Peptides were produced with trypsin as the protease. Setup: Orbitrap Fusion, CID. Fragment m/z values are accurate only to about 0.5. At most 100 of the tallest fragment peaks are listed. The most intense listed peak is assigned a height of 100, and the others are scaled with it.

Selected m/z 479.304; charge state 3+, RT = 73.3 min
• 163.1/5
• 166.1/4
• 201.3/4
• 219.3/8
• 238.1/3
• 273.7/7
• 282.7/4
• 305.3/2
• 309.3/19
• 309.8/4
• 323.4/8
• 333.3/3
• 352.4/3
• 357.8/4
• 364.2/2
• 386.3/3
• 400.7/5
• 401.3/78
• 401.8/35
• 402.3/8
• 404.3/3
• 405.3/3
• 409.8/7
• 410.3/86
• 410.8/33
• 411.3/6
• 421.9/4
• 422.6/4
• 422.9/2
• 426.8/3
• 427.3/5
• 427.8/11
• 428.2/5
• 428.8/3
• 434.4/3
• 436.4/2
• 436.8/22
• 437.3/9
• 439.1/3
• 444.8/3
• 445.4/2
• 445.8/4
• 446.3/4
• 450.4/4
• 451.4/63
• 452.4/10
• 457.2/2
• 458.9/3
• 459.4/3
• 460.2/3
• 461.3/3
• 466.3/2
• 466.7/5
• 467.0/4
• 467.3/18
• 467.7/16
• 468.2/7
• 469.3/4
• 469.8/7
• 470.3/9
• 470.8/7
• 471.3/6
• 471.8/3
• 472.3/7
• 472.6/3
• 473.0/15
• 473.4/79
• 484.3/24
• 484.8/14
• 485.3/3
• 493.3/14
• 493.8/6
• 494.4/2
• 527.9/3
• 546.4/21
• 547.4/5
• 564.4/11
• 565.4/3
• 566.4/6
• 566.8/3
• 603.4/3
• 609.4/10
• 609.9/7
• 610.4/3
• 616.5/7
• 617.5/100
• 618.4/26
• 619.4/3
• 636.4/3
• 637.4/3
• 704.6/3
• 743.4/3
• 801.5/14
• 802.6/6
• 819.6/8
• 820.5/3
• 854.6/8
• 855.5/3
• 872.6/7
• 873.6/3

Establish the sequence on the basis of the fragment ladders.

Precursor m/z = 479.304, charge = 3+, neutral mass = 1434.890 Da.

The y-ion series, read from the C-terminus, with a start of 19.018 (water plus a proton):
y1 451.4: +432.4 = K(+304.21)
y2 564.4: +113.0 = L/I
y? 819.6: +255.2 = a gap that may be R + V (this step gives no order)
Going from the last y ion to the whole peptide (MH+): 616.3 = possibly R + R, after taking off the terminal +304.21

Series: b; read from: N-terminus; start: a proton (1.007):
b1 404.3: +403.3 = V with the terminal +304.21
b3 546.4: +142.1 = possibly A + A
b4 617.5: +71.1 = A

That gives [iTRAQ8plex]-V{142.1}A{255.2}LK[iTRAQ8plex]; these steps do not settle the rest. L = Leu or Ile.

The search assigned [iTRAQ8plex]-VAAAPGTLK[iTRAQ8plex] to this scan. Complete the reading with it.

142.1 = AA (calculated 142.074)
255.2 = PGT (calculated 255.122)
Calculated mass 1434.902 Da; observed 1434.890 Da.

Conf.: 0.99
Peaks accounted for: b4++ at 309.3, y5-H2O++ at 401.3, b1 at 404.3, y5++ at 410.3, b7-H2O++ at 427.8, b7++ or y6-H2O++ at 436.8, y1 at 451.4, y1 M+1 at 452.4, precursor-H2O+++ at 473.4, b8-H2O++ at 484.3, b8++ at 493.3, b3 at 546.4, y2 at 564.4, y2 M+1 at 565.4, b4 at 617.5, b4 M+1 at 618.4, y5-H2O at 801.5, y5-H2O M+1 at 802.6, y5 at 819.6, y5 M+1 at 820.5